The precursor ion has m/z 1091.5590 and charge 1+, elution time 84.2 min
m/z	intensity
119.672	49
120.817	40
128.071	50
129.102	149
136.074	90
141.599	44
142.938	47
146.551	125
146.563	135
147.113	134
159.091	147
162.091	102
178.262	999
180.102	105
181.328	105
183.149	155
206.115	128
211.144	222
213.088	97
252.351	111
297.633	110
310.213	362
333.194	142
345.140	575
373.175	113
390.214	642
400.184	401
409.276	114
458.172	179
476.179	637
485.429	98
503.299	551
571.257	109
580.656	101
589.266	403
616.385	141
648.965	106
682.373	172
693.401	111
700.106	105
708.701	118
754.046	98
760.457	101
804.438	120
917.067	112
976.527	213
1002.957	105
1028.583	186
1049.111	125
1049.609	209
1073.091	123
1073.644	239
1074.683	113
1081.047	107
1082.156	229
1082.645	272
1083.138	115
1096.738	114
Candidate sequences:
- DTAGMILGWK | 99%
PTMs: none
Calculated monoisotopic mass: 1090.5481 Da
Error: +3.3 ppm
Matched intensity: 38%
Organism: Homo sapiens
Observed mass: 1090.552 Da
Fragment ions:
129.10	y1-18
147.11	y1
159.09	imm(W)
333.19	y2
345.14	b4
390.21	y3
458.17	b5-18
476.18	b5
503.30	y4
571.26	b6-18
589.27	b6
616.39	y5
804.44	y7
976.53	y9

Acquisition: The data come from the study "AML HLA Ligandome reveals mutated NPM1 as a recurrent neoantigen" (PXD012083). organism=Homo sapiens. Sample details: clinical group: acute myeloid leukemia; extract: HLA-bound peptides (immunoprecipitation). Sample preparation did not include digestion with a protease. MS2 fragmentation method: HCD.